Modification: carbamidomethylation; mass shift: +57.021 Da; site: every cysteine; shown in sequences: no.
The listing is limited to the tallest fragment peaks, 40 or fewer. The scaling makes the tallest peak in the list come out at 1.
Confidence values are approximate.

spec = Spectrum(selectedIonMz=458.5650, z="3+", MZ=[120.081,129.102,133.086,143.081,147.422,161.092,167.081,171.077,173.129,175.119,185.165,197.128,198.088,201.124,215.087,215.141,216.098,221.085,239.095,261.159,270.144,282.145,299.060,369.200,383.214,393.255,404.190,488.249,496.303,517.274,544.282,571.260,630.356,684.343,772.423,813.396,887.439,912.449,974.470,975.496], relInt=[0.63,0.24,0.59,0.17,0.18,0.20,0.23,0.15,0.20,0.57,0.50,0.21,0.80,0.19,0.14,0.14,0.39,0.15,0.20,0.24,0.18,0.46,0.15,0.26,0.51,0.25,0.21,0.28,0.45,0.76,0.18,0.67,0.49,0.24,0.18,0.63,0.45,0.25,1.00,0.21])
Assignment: NSFIVELSDGHR, probability 0.99
Modifications: none | Chemical formula: C59H92N18O20 | Calculated mass: 1372.6735 Da | Error: -0.3 ppm | Explained intensity: 20% | Bond coverage: 5 of 11 | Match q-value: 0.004
Fragment assignments:
175.119: y1
369.200: y3
571.260: y5
684.343: y6
912.449: y8
544.282: b5-NH3
120.081: Imm-F

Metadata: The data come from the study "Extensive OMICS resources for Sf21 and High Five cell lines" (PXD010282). Species in the dataset: Spodoptera frugiperda and Trichoplusia ni. Experimental condition: strain: High Five; material: cells; extract: tryptic peptides, high pH reversed-phase prefractionated; method: MaxQuant Andromeda peak list, HCD FTMS. Digestion enzyme: trypsin. Peaks come from MaxQuant's processed lists, in which most multiply charged fragments are given as 1+.